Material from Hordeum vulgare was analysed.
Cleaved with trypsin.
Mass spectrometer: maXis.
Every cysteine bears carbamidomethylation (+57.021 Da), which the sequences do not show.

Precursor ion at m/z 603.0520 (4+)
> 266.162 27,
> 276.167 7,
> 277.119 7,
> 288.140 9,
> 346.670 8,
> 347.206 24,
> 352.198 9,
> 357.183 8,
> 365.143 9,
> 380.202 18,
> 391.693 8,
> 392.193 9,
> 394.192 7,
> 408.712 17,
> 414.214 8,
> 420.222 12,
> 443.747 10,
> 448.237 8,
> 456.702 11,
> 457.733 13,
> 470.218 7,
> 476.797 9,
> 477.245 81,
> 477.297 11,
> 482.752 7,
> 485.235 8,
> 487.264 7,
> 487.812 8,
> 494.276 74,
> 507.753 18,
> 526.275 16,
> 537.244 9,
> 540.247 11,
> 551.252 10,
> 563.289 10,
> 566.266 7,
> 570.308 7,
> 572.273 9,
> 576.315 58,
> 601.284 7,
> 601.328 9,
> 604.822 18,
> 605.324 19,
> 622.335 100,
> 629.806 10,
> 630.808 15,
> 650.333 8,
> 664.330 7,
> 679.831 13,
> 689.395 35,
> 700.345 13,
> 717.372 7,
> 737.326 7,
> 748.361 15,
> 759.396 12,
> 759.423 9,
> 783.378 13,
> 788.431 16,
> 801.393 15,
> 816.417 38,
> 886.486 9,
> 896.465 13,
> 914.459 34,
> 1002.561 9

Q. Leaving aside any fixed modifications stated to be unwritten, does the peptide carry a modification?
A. None.

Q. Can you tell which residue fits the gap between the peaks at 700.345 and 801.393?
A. Here the gap is 101.048, a match for threonine (T) with its residue mass of 101.048.

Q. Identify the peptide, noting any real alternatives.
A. HKGTFETIHVEDAQGHQFATR (99%)

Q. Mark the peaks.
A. y5+ = 622.335 | y4-NH3+ = 477.245 | y4+ = 494.276 | y7+ = 816.417 | b2+ = 266.162 | y3+ = 347.206 | y6++ = 380.202 | y7++ = 408.712 | b9++ = 526.275 | b7+ = 801.393 | y13++ = 748.361 | b6+ = 700.345 | b8-H2O+ = 896.465 | b7-H2O+ = 783.378 | y12++ = 679.831 | y6+ = 759.396 | int(TIH) = 352.198 | b7-H2O++ = 392.193 | int(FE) = 277.119 | int(GHQF) = 470.218 | y2+ = 276.167